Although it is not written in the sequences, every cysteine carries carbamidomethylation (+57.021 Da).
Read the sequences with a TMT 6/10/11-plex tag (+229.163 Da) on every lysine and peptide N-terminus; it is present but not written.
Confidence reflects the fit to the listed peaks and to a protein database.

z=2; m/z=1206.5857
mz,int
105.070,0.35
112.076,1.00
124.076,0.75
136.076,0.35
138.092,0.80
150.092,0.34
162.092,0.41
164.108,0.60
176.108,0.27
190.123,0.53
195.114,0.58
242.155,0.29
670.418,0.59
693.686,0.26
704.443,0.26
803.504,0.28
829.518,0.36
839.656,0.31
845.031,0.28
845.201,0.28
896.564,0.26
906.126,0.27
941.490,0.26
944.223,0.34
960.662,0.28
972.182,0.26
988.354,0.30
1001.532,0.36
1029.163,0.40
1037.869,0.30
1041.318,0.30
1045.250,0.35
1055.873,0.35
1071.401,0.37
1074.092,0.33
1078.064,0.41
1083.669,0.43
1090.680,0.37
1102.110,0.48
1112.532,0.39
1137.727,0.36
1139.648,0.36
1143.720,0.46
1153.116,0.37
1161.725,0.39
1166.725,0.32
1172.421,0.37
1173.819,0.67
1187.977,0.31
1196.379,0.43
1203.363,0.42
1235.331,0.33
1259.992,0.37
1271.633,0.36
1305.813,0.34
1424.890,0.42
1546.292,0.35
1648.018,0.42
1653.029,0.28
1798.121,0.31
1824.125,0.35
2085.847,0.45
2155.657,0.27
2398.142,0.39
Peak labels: 136.076 (imm Y)
Proposed peptides:
1) M[Oxidation]VEYSQYGLGMGFSQASRR | about even, 45%
2) MVEYSQYGLGM[Oxidation]GFSQASRR | less likely, 15%
The doubt is over which residue is modified.
Neutral mass: 2411.157 Da

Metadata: Taxonomy: Homo sapiens. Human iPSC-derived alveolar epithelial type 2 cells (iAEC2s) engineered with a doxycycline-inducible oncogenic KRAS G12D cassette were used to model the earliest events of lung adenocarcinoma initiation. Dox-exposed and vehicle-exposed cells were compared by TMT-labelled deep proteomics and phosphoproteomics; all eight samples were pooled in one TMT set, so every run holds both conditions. Sample conditions: strain: iPSC line with NKX2-1 GFP and SFTPC tdTomato reporters; material: iPSC-derived alveolar epithelial type 2 cells; genotype: doxycycline-inducible KRAS G12D in AAVS1; extract: whole proteome; tmt mix: doxycycline vs vehicle. The protease used was trypsin. Run on Q Exactive HF-X. Peaks come from MaxQuant's processed lists, in which most multiply charged fragments are given as 1+.